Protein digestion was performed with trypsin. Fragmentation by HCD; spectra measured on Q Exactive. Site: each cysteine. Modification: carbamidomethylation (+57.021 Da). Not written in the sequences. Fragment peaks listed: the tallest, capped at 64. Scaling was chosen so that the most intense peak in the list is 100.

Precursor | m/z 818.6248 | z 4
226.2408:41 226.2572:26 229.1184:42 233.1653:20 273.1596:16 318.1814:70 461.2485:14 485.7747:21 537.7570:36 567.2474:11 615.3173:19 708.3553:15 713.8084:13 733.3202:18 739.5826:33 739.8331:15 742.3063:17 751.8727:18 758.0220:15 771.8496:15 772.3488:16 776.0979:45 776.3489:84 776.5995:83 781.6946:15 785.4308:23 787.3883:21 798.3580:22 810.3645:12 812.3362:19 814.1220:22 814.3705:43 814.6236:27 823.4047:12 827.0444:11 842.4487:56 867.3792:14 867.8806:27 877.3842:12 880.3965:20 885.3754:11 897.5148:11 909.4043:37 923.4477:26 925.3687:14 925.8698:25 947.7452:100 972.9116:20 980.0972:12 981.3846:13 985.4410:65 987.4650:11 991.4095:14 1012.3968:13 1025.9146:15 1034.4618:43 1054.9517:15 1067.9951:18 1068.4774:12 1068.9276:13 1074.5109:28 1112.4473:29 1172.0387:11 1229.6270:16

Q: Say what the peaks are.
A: 229.1184 -> internal LD, 318.1814 -> b(3), 461.2485 -> y(4), 485.7747 -> y(9)(2+), 615.3173 -> y(12)(2+), 708.3553 -> y(13)(2+), 713.8084 -> b(12)(2+), 742.3063 -> b(13)(2+), 751.8727 -> y(14)(2+), 776.0979 -> y(29)(4+), 776.3489 -> y(29)(4+) iso1, 776.5995 -> y(29)(4+) iso2, 785.4308 -> y(7), 787.3883 -> y(15)(2+), 814.1220 -> p-H2O(4+), 814.3705 -> p-NH3(4+), 814.6236 -> p-NH3(4+) iso1, 827.0444 -> y(24)(3+), 842.4487 -> y(8), 880.3965 -> y(25)(3+), 885.3754 -> b(17)(2+), 909.4043 -> y(26)(3+), 923.4477 -> y(19)(2+), 947.7452 -> y(27)(3+), 985.4410 -> y(28)(3+), 987.4650 -> y(20)(2+), 1034.4618 -> y(29)(3+), 1229.6270 -> y(12)

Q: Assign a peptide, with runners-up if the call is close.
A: GLFLDSCHAHCQGGSAASWSGDKGPQVANTR 0.99